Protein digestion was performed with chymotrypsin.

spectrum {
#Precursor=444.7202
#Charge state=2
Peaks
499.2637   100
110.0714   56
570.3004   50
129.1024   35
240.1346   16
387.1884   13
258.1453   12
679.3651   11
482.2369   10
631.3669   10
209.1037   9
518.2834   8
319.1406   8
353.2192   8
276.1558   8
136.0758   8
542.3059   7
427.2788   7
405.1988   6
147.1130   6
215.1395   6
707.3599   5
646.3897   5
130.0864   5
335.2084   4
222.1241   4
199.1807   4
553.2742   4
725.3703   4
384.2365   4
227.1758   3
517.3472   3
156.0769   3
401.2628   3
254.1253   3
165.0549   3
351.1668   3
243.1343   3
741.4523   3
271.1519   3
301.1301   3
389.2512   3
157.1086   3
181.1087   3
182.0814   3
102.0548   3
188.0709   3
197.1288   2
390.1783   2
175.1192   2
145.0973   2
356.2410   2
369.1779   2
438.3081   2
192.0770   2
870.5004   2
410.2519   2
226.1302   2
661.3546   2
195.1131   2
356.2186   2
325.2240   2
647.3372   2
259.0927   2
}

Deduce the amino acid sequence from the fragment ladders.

The precursor is at m/z 444.7202, its charge is 2+, and its neutral mass is 887.426 Da.

With water plus a proton (19.018) as the starting point, the y ladder from the C-terminus reads:
y1 182.0814: +163.0636 = Y
y2 319.1406: +137.0592 = H
y3 390.1783: +71.0377 = A
Remaining mass between the last y ion and MH+: 498.25 = an open gap

The b series is read from the N-terminus and starts from a proton (1.007):
b2 271.1519: +270.1446 = a gap, perhaps N + R
b3 384.2365: +113.0846 = L/I
b4 499.2637: +115.0272 = D
b5 570.3004: +71.0367 = A
b6 707.3599: +137.0595 = H
From: last b ion; to: whole peptide (MH+ - H2O); difference: 163.06 = Y

Result: [gap 270.1446]LDAHY, incomplete where a mass is shown. Mass does not tell L from I, so L stands for either.

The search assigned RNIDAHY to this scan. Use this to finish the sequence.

Gap 270.1446 -> RN (270.144)
The whole peptide comes to 887.425 Da, against 887.426 measured.

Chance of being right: 99%
Annotated peaks: imm H 110.0714, imm Y 136.0758, internal AH-CO 181.1087, y1 182.0814, internal AH 209.1037, b2-NH3 254.1253, b2 271.1519, y2-H2O 301.1301, y2 319.1406, a3 356.2410, b3 384.2365, y3 390.1783, b4-NH3 482.2369, b4 499.2637, a5 542.3059, b5-NH3 553.2742, b5 570.3004, a6 679.3651, b6 707.3599